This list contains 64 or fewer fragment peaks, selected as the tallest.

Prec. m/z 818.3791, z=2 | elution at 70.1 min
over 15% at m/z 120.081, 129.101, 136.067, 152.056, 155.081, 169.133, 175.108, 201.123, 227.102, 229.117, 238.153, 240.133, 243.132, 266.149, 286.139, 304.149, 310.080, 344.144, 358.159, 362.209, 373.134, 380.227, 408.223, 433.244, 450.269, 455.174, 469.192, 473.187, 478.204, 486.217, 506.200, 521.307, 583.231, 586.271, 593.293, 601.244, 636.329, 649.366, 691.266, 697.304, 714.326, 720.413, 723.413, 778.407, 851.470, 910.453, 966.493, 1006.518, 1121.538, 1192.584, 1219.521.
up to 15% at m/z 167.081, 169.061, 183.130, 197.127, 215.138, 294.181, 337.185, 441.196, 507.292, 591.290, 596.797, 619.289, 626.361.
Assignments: 175.11 = y2 | 286.14 = y3-H2O | 304.15 = y3 | 310.08 = b3 | 344.14 = DID internal | 358.16 = EDI internal | 373.13 = QED internal | 408.22 = b5-H3PO4 | 473.19 = EDID internal | 478.20 = a5 | 486.22 = LQED internal | 506.20 = b5 | 521.31 = b6-H3PO4 | 591.29 = a6 | 619.29 = b6 | 649.37 = b7-H3PO4 | 778.41 = b8-H3PO4 | 1006.52 = b10-H3PO4 | 1121.54 = b11-H3PO4 | 1219.52 = b11
First choice: AAS[+79.9663]PVLQEDIDIEGV
Probability: 0.99
Not ruled out: nothing close
Chemical formula: C67H111N16O29P | Theoretical neutral mass: 1634.7440 Da | Explained intensity: 41% | Backbone bonds with an ion: 6 of 14 | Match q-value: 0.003 | Protein: DNA repair protein XRCC1 (XRCC1, P18887) | Organism: Homo sapiens | Peptide ends: one end was not made by the enzyme

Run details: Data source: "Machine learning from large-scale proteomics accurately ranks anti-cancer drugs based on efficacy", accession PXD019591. The sample analysed here came from Homo sapiens. Protein cleavage by trypsin. MS/MS acquired on Q Exactive Plus.